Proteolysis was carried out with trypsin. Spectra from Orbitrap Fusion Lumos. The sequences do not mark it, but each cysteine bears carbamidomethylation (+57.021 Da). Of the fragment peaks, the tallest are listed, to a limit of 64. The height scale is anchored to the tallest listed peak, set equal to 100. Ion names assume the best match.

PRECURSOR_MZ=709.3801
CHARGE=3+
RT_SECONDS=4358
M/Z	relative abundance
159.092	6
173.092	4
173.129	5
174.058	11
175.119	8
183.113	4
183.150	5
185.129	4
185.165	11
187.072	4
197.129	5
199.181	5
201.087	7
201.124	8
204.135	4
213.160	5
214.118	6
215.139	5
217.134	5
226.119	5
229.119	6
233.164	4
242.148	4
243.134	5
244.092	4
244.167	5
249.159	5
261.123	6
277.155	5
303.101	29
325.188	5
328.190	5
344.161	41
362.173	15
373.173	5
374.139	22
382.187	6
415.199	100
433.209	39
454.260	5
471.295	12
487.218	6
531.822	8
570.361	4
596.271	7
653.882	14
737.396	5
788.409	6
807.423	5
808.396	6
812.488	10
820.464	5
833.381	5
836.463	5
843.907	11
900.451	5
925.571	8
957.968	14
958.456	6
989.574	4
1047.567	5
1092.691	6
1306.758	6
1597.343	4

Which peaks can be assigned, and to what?
* 471.295 = y4
* 570.361 = y5
* 812.488 = y7
* 925.571 = y8
* 531.822 = y9^2
* 1306.758 = y11
* 653.882 = y11^2
* 820.464 = y14^2
* 174.058 = b1
* 303.101 = b2
* 374.139 = b3
* 487.218 = b4
* 454.260 = y4-17
* 325.188 = int. PNL
* 382.187 = int. PFH
* 737.396 = int. PFHILE

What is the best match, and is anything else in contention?
(ac)-MEALYGIPFHILEVPNLK
Match probability: 0.90